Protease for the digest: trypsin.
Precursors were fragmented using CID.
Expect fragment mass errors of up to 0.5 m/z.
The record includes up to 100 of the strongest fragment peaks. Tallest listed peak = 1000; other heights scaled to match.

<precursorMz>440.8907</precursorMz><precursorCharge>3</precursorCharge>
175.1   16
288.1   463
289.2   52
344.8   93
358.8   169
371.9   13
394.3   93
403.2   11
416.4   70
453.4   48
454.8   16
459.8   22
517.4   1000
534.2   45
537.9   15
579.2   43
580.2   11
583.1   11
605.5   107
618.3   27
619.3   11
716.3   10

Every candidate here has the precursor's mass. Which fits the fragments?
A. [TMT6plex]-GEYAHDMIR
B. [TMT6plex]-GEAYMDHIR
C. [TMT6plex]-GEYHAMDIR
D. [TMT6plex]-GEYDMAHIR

[TMT6plex]-GEYHAMDIR, candidate C. Number of matched b and y ions: 9 for A, 5 for B, 14 for C and 7 for D.

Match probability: 99%
Fragment ions: 175.1 y1, 288.1 y2, 358.8 b4^2, 394.3 b5^2, 403.2 y3, 453.4 y7^2, 459.8 b6^2, 517.4 b7^2, 534.2 y4, 579.2 b3, 580.2 b3 isotope